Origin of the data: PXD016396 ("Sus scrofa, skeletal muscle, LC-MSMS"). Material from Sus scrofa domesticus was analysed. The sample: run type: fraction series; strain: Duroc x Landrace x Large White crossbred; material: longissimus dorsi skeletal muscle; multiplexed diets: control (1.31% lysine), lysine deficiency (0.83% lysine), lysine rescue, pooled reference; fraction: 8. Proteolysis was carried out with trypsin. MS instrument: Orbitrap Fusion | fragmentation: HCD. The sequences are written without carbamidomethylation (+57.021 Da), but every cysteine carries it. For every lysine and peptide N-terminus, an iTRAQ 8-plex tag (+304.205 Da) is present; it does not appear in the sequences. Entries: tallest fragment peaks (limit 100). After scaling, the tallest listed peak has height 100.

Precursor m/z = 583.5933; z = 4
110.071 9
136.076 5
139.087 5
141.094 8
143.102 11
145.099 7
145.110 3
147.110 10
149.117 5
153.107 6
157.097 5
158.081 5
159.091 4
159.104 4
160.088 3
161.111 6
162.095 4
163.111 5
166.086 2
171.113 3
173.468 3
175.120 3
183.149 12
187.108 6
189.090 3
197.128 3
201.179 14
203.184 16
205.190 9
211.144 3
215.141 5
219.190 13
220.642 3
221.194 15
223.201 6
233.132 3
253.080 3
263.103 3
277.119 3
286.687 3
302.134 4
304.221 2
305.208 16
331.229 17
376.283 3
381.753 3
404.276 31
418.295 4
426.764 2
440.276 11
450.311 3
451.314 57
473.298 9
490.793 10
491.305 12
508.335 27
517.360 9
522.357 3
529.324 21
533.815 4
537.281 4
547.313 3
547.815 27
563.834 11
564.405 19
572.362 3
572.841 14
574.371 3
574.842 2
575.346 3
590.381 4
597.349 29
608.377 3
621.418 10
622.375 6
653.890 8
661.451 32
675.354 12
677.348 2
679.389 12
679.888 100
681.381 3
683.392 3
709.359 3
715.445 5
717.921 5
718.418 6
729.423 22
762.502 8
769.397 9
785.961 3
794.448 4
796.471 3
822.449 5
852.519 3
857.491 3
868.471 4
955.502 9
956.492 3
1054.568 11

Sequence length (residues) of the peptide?
Residue count: 15.

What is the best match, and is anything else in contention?
VLPTHQNVIQFELGK
Reliability: 99%
Other possibilities: none in contention

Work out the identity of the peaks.
110.07 -> Imm-H, 376.28 -> a1, 404.28 -> b1, 426.76 -> b5^2, 451.31 -> y1, 490.79 -> b6^2, 491.31 -> y2-17, 508.34 -> y2, 517.36 -> b2, 547.82 -> b7^2, 597.35 -> b8^2, 621.42 -> y3, 653.89 -> b9^2, 717.92 -> b10^2, 718.42 -> b10^2 iso1, 852.52 -> b5

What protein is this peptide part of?
Ryanodine receptor 1 (RYR1, P16960), residues 1554 to 1568; the same sequence is also encoded elsewhere (other genes: 11).

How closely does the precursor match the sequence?
Taking 583.5966 as the calculated m/z, the error equals -5.6 ppm.

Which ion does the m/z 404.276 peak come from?
Identity of m/z 404.276: b1 - the first residue (V), charge 1+.

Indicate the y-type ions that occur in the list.
y1, y2 and y3.